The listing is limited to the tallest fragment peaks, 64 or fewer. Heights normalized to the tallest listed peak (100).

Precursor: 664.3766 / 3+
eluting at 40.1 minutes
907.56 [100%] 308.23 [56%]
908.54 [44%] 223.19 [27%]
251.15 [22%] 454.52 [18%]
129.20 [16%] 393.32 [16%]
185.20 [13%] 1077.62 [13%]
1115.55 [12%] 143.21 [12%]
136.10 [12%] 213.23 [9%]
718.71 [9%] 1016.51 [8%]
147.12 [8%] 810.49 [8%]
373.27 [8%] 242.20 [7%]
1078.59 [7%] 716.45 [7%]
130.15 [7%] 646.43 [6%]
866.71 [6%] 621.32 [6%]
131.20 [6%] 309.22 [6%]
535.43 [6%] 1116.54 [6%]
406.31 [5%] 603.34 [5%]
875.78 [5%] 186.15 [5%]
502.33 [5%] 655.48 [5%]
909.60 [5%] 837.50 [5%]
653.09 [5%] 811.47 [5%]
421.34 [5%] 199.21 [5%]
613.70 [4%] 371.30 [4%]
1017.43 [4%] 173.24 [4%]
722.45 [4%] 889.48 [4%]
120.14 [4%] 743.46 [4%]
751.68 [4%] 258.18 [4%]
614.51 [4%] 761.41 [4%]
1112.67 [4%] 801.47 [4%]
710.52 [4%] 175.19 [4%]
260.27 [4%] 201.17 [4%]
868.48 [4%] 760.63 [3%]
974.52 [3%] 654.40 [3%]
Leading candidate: LQEGKPLLDASEHTVLIK
Confidence: confident
Lower-ranked matches: nothing close
Formula: C89H151N23O28
Calculated mass: 1990.1099 Da
Bonds covered: 9 of 17
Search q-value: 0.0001
Protein match: P2X purinoceptor 7 (A0A913X9N4)
Protein's organism: Exaiptasia diaphana
Neutral mass: 1990.108 Da
Matched peaks: 147.12 y1; 260.27 y2; 373.27 y3; 710.52 y6; 1112.67 y10; 718.71 y13 2+; 875.78 y16 2+; 371.30 b3; 760.63 b14 2+; 129.20 y1-H2O

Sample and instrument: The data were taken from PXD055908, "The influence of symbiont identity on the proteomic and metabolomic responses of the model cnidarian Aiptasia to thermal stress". The analysed material came from Exaiptasia diaphana. Sample conditions: material: host tissue fraction (symbionts removed). Proteins were digested with trypsin. The instrument was Orbitrap Fusion Lumos, and the fragmentation method was HCD. Fragment m/z values are accurate only to about 0.5.